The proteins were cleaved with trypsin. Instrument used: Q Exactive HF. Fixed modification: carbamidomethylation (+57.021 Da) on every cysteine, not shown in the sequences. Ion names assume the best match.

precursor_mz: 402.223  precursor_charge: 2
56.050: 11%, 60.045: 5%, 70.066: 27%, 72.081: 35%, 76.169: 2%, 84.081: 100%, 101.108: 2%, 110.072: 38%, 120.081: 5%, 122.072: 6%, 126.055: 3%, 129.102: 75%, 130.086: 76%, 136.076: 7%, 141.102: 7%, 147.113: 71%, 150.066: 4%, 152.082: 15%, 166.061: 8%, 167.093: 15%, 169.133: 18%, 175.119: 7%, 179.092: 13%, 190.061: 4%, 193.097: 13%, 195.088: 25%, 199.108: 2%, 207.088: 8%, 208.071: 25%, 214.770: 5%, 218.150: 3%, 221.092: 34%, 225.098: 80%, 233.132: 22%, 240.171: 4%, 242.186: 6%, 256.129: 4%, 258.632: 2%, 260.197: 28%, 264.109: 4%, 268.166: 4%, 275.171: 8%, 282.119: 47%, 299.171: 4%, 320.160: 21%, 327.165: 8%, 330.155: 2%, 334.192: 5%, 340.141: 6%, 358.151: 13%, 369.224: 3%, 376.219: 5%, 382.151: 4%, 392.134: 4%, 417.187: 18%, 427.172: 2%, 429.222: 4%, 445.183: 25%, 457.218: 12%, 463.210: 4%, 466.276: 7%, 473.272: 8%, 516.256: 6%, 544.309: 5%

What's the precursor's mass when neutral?
Result 802.431 Da; calc: (m/z − 1.00728) × 2.

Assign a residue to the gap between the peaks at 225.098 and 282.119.
The gap is 57.021, which matches glycine (G), residue mass 57.021.

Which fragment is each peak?
* 147.113 = y_1 +K
* 260.197 = y_2 +L
* 225.098 = b_2 +SH
* 282.119 = b_3 +G
* 445.183 = b_4 +Y
* 129.102 = y_1-H2O
* 130.086 = y_1-NH3
* 242.186 = y_2-H2O
* 207.088 = b_2-H2O
* 264.109 = b_3-H2O
* 427.172 = b_4-H2O
* 60.045 = a_1
* 417.187 = a_4
* 167.093 = HG-CO internal
* 193.097 = GY-CO internal
* 195.088 = HG internal
* 221.092 = GY internal
* 320.160 = GYV internal
* 358.151 = HGY internal
* 457.218 = HGYV internal
* 72.081 = imm. V
* 84.081 = imm. K-NH3
* 101.108 = imm. K
* 110.072 = imm. H
* 136.076 = imm. Y

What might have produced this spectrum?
{"SHGYVLK": "95%"}

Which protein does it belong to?
Uncharacterized protein YBR085C-A (YBR085C-A, O43137), residues 56 to 62.

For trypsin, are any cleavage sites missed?
The peptide contains none.

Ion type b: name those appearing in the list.
b2, b3 and b4.

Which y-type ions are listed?
y1 and y2.